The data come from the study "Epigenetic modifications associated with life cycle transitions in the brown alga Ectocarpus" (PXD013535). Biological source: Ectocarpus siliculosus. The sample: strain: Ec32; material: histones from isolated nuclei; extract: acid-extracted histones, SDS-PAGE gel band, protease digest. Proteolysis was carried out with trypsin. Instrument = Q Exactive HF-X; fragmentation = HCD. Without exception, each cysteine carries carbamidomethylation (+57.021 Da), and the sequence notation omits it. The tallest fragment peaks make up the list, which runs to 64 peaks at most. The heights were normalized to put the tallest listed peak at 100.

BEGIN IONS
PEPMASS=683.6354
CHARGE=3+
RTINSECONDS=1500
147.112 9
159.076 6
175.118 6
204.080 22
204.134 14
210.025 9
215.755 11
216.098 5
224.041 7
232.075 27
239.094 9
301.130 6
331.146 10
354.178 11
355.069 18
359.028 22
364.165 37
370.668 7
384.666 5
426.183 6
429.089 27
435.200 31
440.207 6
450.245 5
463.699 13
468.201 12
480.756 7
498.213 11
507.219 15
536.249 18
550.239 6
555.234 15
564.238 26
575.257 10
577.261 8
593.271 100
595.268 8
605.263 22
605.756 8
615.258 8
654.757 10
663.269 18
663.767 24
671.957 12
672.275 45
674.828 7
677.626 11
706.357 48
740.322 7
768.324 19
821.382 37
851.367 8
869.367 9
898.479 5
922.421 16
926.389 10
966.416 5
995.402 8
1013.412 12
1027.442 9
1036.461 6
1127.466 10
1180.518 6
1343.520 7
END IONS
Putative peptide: CAVHHYTGSNTDLGTACGK
ID confidence: confident, 99%
Other contenders: none close
Mass error: +0.2 ppm | Intensity explained: 75% | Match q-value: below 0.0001 | Organism: Ectocarpus siliculosus | Neutral mass: 2047.884 Da | Order not shown by the fragments: C1-A2
Peaks accounted for: 147.112: y1, 159.076: int(TG), 204.080: a2, 204.134: y2, 216.098: int(NT), 232.075: b2, 301.130: int(HY), 331.146: b3, 364.165: y3, 384.666: b6²⁺, 426.183: b7-H2O²⁺, 435.200: y4, 440.207: a4, 463.699: b8²⁺, 468.201: b4, 498.213: b9-H2O²⁺, 507.219: b9²⁺, 536.249: y5, 555.234: b10-H2O²⁺, 564.238: b10²⁺, 575.257: y6-H2O, 593.271: y6, 605.263: b5, 605.756: b11-H2O²⁺, 663.269: b12-H2O²⁺, 663.767: b12-NH3²⁺, 672.275: b12²⁺, 677.626: prec-H2O³⁺, 706.357: y7, 768.324: b6, 821.382: y8, 851.367: b7-H2O, 869.367: b7, 922.421: y9, 926.389: b8, 995.402: b9-H2O, 1013.412: b9, 1036.461: y10, 1127.466: b10, 1180.518: y12